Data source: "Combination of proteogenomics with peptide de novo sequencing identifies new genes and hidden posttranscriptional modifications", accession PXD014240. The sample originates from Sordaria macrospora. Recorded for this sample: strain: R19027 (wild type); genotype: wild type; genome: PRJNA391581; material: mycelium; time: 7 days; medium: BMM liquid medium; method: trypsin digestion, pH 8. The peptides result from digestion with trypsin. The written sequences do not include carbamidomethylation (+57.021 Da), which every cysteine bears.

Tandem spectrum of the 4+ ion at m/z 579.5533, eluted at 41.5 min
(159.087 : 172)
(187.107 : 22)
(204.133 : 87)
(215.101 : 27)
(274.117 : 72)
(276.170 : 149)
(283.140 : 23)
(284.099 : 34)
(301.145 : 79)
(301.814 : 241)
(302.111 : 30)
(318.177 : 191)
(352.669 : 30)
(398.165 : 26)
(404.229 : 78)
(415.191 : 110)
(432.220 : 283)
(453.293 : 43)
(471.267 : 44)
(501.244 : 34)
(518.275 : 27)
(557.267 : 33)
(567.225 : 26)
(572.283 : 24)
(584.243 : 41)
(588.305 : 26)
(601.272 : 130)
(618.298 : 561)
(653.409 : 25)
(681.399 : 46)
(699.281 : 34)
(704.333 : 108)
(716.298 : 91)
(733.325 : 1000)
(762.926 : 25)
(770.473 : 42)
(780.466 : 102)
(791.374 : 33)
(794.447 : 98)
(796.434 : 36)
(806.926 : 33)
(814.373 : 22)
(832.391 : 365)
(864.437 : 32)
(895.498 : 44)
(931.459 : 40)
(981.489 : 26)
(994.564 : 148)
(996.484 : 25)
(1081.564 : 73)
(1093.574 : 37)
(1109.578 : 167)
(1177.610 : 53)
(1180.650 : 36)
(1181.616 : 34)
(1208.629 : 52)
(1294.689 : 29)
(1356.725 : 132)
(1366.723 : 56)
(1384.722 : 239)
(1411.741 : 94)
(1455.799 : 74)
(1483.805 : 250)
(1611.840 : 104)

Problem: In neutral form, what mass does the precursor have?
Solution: By the relation M = (m/z − 1.00728) × 4, M is 2314.184 Da.

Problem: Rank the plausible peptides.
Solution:
#1 FKQNADSLNRPIVVDWNNGK (confidence 99%)

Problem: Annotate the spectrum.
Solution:
| m/z | ion |
|---|---|
| 733.325 | y6 |
| 618.298 | y5 |
| 832.391 | y7 |
| 432.220 | y4 |
| 1483.805 | b13 |
| 1384.722 | b12 |
| 318.177 | y3 |
| 276.170 | b2 |
| 601.272 | y5-NH3 |
| 415.191 | y4-NH3 |
| 704.333 | b6 |
| 1611.840 | y14 |
| 1411.741 | y12 |
| 716.298 | y6-NH3 |
| 204.133 | y2 |
| 301.145 | y3-NH3 |
| 404.229 | b3 |
| 1455.799 | a13 |
| 274.117 | int(DW-CO) |
| 1366.723 | b12-H2O |
| 471.267 | int(SLNR) |
| 931.459 | y8 |
| 501.244 | b4-NH3 |
| 791.374 | b7 |
| 302.111 | int(DW) |
| 352.669 | b6 2+ |
| 215.101 | int(VD) |
| 518.275 | b4 |
| 762.926 | y13 2+ |
| 572.283 | b5-NH3 |
| 187.107 | y2-NH3 |
| 814.373 | y7-H2O |

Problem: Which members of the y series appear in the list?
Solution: y2, y3, y4, y5, y6, y7, y8, y12, y13 and y14.

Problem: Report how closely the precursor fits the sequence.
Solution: The theoretical m/z is 579.5527, which gives an error of +1.0 ppm.